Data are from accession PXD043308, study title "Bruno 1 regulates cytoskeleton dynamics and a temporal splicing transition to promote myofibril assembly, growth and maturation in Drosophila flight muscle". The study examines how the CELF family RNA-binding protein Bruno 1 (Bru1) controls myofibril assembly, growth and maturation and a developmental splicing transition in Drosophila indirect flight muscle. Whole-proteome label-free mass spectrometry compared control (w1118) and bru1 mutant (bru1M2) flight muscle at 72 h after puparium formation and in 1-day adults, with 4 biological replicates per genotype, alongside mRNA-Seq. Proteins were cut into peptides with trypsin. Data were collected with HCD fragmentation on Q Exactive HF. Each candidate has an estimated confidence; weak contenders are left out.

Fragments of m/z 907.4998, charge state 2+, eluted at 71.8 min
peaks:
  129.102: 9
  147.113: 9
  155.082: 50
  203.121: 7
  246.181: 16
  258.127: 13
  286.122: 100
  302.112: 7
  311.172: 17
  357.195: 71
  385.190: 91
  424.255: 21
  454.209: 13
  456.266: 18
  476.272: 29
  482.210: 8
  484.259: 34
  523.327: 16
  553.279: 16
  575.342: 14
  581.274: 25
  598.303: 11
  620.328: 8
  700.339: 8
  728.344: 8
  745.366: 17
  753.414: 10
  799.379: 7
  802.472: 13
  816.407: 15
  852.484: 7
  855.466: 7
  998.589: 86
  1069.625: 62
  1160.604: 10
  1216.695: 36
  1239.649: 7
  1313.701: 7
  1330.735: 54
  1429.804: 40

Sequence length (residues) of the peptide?
It has 17 residues.

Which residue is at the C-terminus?
Lysine (K).

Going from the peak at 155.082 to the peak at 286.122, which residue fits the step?
A residue mass of 131.040, that of methionine (M), matches the observed gap of 131.040.

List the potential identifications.
PGMVVNFAPVNLVTEVK
Confidence in the match: 0.99

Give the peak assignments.
b3 286.122 | b4 385.190 | y9 998.589 | a4 357.195 | y10 1069.625 | y12 1330.735 | b2 155.082 | y13 1429.804 | y11 1216.695 | b5 484.259 | y4 476.272 | b6-17 581.274 | internal PVNL 424.255 | a5 456.266 | b7 745.366 | internal PVN 311.172 | internal PVNLV 523.327 | y2 246.181 | b8 816.407 | y5 575.342 | y7 802.472 | a3 258.127 | b6 598.303 | y1 147.113 | y1-18 129.102 | b7-17 728.344 | b8-17 799.379 | b12 1239.649 | y12-17 1313.701